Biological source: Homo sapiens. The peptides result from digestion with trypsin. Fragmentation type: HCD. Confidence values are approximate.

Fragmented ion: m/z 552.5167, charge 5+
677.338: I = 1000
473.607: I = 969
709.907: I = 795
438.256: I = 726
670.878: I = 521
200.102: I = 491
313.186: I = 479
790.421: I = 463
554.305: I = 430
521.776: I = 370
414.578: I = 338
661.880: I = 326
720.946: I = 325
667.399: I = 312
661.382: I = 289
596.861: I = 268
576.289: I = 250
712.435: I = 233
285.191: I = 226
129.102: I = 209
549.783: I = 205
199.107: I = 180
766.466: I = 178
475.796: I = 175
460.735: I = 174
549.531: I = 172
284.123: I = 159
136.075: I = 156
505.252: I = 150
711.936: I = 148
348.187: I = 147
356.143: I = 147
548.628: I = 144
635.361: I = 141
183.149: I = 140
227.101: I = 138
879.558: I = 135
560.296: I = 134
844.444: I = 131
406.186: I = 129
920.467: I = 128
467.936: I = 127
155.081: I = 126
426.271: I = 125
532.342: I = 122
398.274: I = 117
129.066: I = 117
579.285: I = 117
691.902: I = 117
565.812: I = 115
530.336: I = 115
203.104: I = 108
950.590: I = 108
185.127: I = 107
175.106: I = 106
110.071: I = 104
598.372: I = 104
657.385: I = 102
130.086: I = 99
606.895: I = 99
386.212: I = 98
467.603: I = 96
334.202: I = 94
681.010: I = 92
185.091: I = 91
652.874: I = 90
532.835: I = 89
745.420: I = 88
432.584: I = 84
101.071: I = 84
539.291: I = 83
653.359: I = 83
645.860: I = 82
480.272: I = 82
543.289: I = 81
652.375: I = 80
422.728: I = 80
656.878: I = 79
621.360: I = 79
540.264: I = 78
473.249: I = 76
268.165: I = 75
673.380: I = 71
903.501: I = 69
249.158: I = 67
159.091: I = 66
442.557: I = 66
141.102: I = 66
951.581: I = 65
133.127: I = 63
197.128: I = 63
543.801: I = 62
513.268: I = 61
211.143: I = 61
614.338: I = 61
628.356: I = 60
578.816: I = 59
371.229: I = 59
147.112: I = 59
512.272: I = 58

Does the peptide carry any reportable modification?
Modifications to report: none.

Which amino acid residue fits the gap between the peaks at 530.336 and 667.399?
A difference of 137.063 is observed; it matches histidine (H), residue mass 137.059.

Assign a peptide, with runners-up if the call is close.
1. TTLKREDKSPIAPEELALVHNLRK (99%)

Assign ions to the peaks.
147.11 → y1
530.34 → y4
667.40 → y5
334.20 → y5²⁺
766.47 → y6
879.56 → y7
950.59 → y8
475.80 → y8²⁺
532.34 → y9²⁺
596.86 → y10²⁺
661.38 → y11²⁺
709.91 → y12²⁺
473.61 → y12³⁺
745.42 → y13²⁺
203.10 → b2
844.44 → b7
422.73 → b7²⁺
578.82 → b10²⁺
386.21 → b10³⁺
635.36 → b11²⁺
670.88 → b12²⁺
129.10 → y1-H2O
130.09 → y1-NH3
652.38 → y11-H2O²⁺
652.87 → y11-NH3²⁺
185.09 → b2-H2O
426.27 → b4-H2O
521.78 → b9-NH3²⁺
661.88 → b12-H2O²⁺
175.11 → a2
356.14 → PEE internal
540.26 → PEELA internal
110.07 → immonium H
Looks chimeric with: GAALITAVAC[Carbamidomethyl]R (2+), giving b2 129.07, b3 200.10, b4 313.19, y3 406.19, y4 505.25, y5 576.29, y6 677.34, y7 790.42, y8 903.50